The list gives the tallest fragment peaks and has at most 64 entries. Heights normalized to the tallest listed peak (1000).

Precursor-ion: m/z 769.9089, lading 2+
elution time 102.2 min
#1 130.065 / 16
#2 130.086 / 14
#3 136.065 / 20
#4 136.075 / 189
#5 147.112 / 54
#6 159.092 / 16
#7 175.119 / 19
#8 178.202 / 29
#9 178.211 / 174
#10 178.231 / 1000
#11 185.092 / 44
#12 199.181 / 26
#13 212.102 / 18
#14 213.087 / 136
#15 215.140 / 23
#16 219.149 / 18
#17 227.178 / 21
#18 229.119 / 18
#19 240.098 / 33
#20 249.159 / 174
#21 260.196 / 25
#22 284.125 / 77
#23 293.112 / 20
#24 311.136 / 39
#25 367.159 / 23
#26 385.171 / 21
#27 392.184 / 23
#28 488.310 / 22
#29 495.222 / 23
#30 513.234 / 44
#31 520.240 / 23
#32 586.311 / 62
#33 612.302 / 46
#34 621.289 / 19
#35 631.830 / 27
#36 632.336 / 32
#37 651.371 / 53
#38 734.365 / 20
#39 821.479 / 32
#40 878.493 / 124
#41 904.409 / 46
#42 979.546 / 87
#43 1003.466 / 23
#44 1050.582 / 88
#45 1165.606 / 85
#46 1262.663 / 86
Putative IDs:
1. YIPDATGAVYEVLK - 99%
Elemental formula: C72H111N15O22; Theoretical neutral mass: 1537.8028 Da; Precursor mass error: +0.3 ppm; Cleavages seen: 10 of 13; From protein: DNA topoisomerase 6 subunit B (TOP6B, Q9C5V6); Neutral mass: 1537.803 Da
Assigned peaks:
m/z 130.086: y(1)-17
m/z 136.075: imm. Y
m/z 147.112: y(1)
m/z 249.159: a(2)
m/z 260.196: y(2)
m/z 284.125: PDA internal
m/z 385.171: PDAT internal
m/z 392.184: VYE internal
m/z 488.310: y(4)
m/z 631.830: y(12)^2+
m/z 632.336: y(12)^2+ iso1
m/z 651.371: y(5)
m/z 821.479: y(7)
m/z 878.493: y(8)
m/z 979.546: y(9)
m/z 1050.582: y(10)
m/z 1165.606: y(11)
m/z 1262.663: y(12)

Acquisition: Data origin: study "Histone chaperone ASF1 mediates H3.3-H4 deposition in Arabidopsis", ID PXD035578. Taxon: Arabidopsis thaliana. Conditions of this sample: strain: Col-0; method: IP-MS, 140 min gradient, Orbitrap. For digestion, trypsin was used. Peptide fragmentation: HCD.